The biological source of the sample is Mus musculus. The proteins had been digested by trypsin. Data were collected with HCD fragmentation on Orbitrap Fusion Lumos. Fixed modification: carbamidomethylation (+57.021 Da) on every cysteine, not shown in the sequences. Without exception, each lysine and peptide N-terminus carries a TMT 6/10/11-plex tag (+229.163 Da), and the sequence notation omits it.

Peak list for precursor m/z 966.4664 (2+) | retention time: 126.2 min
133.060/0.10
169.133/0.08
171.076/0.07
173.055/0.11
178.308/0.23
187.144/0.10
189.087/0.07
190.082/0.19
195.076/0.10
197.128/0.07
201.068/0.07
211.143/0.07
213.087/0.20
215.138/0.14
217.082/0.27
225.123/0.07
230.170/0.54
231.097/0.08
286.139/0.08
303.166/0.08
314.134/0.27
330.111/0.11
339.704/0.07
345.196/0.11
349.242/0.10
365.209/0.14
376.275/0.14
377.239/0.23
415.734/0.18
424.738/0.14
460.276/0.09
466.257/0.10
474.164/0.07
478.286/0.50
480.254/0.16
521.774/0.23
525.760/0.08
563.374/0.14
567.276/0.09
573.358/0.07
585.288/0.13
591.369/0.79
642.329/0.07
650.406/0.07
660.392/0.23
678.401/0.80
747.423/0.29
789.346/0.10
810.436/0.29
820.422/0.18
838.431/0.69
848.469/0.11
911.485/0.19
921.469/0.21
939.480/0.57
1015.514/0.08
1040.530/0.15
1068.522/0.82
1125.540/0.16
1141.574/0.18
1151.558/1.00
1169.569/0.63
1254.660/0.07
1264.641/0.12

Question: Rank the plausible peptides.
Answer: FTLSCTETLMSELGN (prob. 0.99)

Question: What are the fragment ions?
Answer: 133.060 is y1+, 173.055 is y2-NH3+, 187.144 is internal TL-CO, 189.087 is internal SE-CO, 190.082 is y2+, 197.128 is internal TL-H2O, 213.087 is internal TE-H2O, 215.138 is internal TL, 217.082 is internal SE, 230.170 is cleaved tag, 231.097 is internal TE, 286.139 is y3-NH3+, 303.166 is y3+, 349.242 is a1+, 377.239 is b1+, 460.276 is b2-H2O+, 478.286 is b2+, 563.374 is a3+, 573.358 is b3-H2O+, 591.369 is b3+, 650.406 is a4+, 660.392 is b4-H2O+, 678.401 is b4+, 810.436 is a5+, 820.422 is b5-H2O+, 838.431 is b5+, 911.485 is a6+, 921.469 is b6-H2O+, 939.480 is b6+, 1040.530 is a7+, 1068.522 is b7+, 1141.574 is a8+, 1151.558 is b8-H2O+, 1169.569 is b8+, 1264.641 is b9-H2O+

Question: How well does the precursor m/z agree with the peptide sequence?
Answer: We calculate m/z 966.4682, so the error is -1.9 ppm.